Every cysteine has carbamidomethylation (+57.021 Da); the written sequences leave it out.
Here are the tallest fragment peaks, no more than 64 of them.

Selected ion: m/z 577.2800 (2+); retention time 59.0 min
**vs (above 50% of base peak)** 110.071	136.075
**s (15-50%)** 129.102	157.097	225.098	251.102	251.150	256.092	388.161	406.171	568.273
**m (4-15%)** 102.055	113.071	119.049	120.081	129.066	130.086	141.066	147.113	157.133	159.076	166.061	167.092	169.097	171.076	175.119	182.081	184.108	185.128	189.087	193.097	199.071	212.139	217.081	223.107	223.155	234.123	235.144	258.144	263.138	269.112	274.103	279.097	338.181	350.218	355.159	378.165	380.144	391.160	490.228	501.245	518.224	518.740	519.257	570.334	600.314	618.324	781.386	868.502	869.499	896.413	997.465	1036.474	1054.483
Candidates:
* VGTDYVLHSY 99%
Formula: C53H76N12O17 | Calculated monoisotopic mass: 1152.5451 Da | Mass error: +0.3 ppm | Matched intensity: 78% | Measured neutral mass: 1152.545 Da | Stretches of unproven order: none
Peak annotations:
182.08  y1
269.11  y2
406.17  y3
519.26  y4
618.32  y5
781.39  y6
896.41  y7
997.47  y8
1054.48  y9
157.10  b2
258.14  b3
251.10  y2-H2O
388.16  y3-H2O
501.25  y4-H2O
600.31  y5-H2O
490.23  y8-H2O²⁺
1036.47  y9-H2O
518.74  y9-H2O²⁺
355.16  b4-H2O
518.22  b5-H2O
129.10  a2
568.27  precursor-H2O²⁺
141.07  int. GT-H2O
159.08  int. GT
189.09  int. TD-CO
199.07  int. TD-H2O
217.08  int. TD
223.16  int. LH-CO
225.10  int. HS
235.14  int. YV-CO
251.15  int. LH
256.09  int. GTD-H2O
263.14  int. YV
274.10  int. GTD
279.10  int. DY
338.18  int. LHS
350.22  int. VLH
378.17  int. DYV
380.14  int. TDY
110.07  immonium H
136.08  immonium Y

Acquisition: Source organism: Brugia malayi. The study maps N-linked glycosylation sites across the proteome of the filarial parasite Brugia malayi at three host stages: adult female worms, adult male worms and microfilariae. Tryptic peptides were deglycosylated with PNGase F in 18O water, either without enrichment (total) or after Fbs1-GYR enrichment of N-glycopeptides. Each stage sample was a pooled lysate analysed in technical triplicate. Sample details: material: microfilariae; time: microfilariae; treatment: PNGase F deglycosylation in 18O water; extract: total tryptic peptides (no enrichment). Protein cleavage by trypsin. Spectra were acquired by HCD fragmentation; the instrument was Q Exactive.